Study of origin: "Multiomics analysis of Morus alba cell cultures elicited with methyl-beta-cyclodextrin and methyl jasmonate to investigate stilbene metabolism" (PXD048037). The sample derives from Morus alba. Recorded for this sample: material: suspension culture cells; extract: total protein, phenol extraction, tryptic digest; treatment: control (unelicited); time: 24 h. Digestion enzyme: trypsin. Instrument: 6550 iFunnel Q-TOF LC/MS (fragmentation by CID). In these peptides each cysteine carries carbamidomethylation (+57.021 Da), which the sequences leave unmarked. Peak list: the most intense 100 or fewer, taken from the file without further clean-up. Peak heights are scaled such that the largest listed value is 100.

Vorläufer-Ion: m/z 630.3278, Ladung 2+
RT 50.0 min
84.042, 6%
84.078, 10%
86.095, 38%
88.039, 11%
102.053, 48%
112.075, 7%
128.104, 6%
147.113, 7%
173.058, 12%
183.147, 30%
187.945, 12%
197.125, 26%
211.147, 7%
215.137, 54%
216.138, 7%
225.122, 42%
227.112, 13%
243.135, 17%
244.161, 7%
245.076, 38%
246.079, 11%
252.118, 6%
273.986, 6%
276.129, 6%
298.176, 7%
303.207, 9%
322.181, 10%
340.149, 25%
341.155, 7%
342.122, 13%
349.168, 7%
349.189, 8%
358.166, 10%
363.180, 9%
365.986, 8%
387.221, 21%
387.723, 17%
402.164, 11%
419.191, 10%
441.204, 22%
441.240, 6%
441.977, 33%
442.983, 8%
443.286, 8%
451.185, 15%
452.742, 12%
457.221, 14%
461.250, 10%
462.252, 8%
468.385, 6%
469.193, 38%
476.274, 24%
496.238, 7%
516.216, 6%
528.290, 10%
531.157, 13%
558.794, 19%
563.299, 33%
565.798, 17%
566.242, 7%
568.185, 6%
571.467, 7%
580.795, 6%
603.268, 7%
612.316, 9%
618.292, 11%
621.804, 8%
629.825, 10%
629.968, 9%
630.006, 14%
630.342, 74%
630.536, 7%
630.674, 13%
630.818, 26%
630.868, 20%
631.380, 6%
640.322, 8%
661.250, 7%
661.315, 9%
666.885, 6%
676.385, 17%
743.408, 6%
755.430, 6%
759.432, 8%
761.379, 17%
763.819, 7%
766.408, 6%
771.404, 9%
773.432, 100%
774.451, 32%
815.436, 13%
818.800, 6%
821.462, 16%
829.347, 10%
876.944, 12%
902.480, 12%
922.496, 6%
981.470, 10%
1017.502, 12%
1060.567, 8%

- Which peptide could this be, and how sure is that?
  * ELDEPLSLTDK | 90%

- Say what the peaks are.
  * 773.43 = y7
* 215.14 = a2
* 102.05 = a1
* 225.12 = b2-H2O
* 469.19 = b4-H2O
* 86.10 = imm L/I
* 245.08 = internal-DE
* 563.30 = y5
* 340.15 = b3-H2O
* 476.27 = y4
* 387.22 = y7++
* 565.80 = y10++
* 387.72 = y7++ isotope
* 676.39 = y6
* 243.14 = b2
* 1017.50 = y9
* 902.48 = y8
* 88.04 = imm D
* 246.08 = internal-DE isotope
* 358.17 = b3
* 363.18 = y3
* 621.80 = parent-NH3++
* 298.18 = internal-PLS
* 566.24 = b5-H2O
* 341.16 = b3-H2O isotope
* 147.11 = y1
* 755.43 = y7-H2O

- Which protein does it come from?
  Calnexin homolog (L484_004691, W9S9M2, Morus notabilis), residues 85 to 95.

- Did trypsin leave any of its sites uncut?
  No missed cleavages.

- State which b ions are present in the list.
  b2 and b3.